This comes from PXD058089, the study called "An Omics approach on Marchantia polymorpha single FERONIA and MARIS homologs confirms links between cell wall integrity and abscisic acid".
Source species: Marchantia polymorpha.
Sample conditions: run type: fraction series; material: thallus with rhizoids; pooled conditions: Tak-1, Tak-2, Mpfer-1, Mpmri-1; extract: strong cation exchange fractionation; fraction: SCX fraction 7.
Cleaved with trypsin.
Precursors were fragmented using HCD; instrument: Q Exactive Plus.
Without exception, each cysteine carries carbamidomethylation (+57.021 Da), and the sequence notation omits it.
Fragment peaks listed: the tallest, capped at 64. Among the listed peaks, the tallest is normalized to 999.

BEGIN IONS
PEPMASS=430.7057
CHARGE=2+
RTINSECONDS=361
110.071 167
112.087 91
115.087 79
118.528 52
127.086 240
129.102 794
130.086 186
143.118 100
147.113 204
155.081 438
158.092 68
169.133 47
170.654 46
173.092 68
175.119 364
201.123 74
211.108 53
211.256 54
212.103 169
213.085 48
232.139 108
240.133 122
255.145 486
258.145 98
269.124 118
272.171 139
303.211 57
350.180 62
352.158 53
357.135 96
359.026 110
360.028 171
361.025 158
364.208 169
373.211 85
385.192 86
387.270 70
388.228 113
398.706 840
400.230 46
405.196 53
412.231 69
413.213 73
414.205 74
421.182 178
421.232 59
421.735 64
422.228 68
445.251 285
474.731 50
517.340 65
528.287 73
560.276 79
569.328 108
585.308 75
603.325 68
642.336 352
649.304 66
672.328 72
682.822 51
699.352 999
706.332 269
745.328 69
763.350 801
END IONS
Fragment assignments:
175.12 y(1) +R
232.14 y(2) +G
388.23 y(4) +GV
445.25 y(5) +G
649.30 y(7) +GM[+15.9949]
706.33 y(8) +G
763.35 y(9) +G
155.08 b(2) +PG
212.10 b(3) +G
269.12 b(4) +G
158.09 y(1)-NH3
528.29 y(6)-CH4SO
585.31 y(7)-CH4SO
699.35 y(9)-CH4SO
352.16 b(5)-CH4SO
127.09 a(2)
398.71 prec-CH4SO 2+
112.09 R-NH3 immonium
Sequence: PGGGM[+15.9949]GGVGR [0.99]
Formula: C33H57N13O12S
Precursor mass error: -0.2 ppm
Matched intensity: 49%
Backbone bonds with an ion: 8 of 9
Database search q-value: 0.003
Neutral mass: 859.397 Da